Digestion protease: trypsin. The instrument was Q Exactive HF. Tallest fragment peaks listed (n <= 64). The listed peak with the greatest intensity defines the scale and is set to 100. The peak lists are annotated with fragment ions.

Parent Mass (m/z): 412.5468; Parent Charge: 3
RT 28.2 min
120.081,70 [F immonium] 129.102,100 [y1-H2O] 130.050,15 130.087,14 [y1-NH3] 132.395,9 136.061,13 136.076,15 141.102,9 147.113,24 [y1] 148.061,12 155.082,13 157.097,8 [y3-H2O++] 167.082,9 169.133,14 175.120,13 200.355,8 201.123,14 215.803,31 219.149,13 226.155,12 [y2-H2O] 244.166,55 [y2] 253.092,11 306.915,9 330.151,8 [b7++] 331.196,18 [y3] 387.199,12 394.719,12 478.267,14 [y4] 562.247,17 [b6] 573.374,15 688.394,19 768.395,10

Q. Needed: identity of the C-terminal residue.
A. Residue: lysine (K).

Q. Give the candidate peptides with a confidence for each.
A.
1. KGDSSSPVFSPK: 0.99

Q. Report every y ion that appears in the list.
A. y1, y2, y3 and y4.

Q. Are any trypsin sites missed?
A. The chain stayed uncut after K1, which makes 1.

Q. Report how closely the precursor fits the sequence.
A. Compared with the calculated m/z (412.5471), the error amounts to -0.6 ppm.